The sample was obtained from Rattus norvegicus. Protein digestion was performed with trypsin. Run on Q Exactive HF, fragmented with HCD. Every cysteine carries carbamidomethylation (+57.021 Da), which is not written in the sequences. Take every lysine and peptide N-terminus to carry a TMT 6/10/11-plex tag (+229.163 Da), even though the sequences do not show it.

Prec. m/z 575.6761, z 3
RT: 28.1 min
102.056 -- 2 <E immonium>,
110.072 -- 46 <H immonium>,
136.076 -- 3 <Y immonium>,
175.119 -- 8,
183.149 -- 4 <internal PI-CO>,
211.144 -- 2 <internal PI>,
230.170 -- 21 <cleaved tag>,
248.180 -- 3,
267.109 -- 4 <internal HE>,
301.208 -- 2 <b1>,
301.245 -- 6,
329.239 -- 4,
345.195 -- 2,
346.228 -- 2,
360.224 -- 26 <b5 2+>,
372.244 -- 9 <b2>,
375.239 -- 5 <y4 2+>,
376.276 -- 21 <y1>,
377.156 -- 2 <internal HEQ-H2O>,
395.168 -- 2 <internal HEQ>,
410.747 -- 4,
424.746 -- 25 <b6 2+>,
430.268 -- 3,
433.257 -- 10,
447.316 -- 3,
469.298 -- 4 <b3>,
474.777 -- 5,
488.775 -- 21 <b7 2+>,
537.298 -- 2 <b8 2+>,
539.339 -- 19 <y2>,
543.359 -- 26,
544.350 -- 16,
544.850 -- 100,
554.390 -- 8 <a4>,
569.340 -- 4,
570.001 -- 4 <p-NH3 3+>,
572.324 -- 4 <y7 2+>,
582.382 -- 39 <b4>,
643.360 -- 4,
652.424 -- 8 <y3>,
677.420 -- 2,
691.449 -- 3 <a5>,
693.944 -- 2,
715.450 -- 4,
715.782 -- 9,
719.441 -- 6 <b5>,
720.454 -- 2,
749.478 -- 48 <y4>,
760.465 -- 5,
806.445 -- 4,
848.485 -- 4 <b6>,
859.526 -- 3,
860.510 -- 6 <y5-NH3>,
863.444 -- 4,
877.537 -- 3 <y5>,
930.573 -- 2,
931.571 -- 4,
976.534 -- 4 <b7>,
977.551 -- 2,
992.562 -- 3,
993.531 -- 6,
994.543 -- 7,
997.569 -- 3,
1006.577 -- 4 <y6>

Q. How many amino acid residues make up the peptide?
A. The peptide is 11 residues long.

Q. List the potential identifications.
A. AAPIHEQPLYK
How sure: 99%
Other candidates: none in contention